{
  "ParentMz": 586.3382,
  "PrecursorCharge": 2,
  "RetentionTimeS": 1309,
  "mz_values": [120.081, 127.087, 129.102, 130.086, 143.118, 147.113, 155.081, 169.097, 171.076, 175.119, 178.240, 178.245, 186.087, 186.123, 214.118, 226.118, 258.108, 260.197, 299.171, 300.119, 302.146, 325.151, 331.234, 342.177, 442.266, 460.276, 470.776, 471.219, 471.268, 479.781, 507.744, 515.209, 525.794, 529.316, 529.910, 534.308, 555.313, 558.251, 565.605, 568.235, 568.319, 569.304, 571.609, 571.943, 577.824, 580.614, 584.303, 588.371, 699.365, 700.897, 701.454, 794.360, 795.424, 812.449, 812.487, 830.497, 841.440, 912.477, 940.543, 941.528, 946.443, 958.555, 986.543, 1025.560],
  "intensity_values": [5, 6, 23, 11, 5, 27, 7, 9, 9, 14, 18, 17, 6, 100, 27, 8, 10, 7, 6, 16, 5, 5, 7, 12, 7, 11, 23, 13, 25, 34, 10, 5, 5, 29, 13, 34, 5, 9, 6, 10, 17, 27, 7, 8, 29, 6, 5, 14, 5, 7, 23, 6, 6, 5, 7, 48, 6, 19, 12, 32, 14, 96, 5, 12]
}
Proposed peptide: NVQELKEAIK, probability 99%
Mods: none | Molecular formula: C51H90N14O17 | Theoretical neutral mass: 1170.6608 Da | Precursor error: +0.9 ppm | Share of listed intensity explained: 66% | Bond coverage: 9 of 9 | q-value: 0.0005
Peak annotations:
m/z 129.102: y1-H2O
m/z 130.086: y1-NH3
m/z 147.113: y1
m/z 186.123: a2
m/z 214.118: b2
m/z 258.108: QE internal
m/z 260.197: y2
m/z 325.151: b3-NH3
m/z 331.234: y3
m/z 342.177: b3
m/z 442.266: y4-H2O
m/z 460.276: y4
m/z 470.776: y8-H2O^2
m/z 471.219: b4
m/z 471.268: y8-NH3^2
m/z 479.781: y8^2
m/z 529.316: y9^2
m/z 577.824: parent-NH3^2
m/z 584.303: b5
m/z 588.371: y5
m/z 701.454: y6
m/z 812.487: y7-H2O
m/z 830.497: y7
m/z 841.440: b7
m/z 912.477: b8
m/z 940.543: y8-H2O
m/z 941.528: y8-NH3
m/z 958.555: y8
m/z 1025.560: b9

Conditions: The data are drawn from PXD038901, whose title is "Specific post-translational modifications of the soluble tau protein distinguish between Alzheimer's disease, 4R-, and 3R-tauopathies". The sample was obtained from Homo sapiens. Proteins were subjected to digestion with trypsin. How were the spectra acquired? On Orbitrap Fusion Lumos, using HCD.